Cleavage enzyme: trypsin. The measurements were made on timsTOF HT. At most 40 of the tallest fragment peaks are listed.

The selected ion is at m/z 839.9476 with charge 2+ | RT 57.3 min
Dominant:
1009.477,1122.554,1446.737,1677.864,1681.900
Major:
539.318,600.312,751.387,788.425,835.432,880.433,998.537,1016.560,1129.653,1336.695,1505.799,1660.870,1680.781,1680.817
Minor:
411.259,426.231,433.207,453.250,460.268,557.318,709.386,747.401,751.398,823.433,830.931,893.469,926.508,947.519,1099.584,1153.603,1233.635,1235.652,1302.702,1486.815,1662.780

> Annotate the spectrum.
460.268 [y_3]; 751.387 [y_5]; 880.433 [y_6]; 1009.477 [y_7]; 1122.554 [y_8]; 1235.652 [y_9]; 1336.695 [y_10]; 1446.737 [y_11-H2O]; 426.231 [b_4-H2O]; 539.318 [b_5-H2O]; 830.931 [prec-H2O++]

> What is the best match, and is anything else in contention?
TLQTLLEEYQWVR
Confidence in the match: very high
Could also be: none found

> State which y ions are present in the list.
y3, y5, y6, y7, y8, y9 and y10.

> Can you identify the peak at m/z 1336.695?
For m/z 1336.695, the assignment is y_10: the last 10 residues (TLLEEYQWVR), charge 1+.

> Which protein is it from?
DinB family protein (D1631_07605, A0A3M7TFP7), residues 101 to 113; number of other genes with the same peptide: 1.

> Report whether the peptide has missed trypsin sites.
None.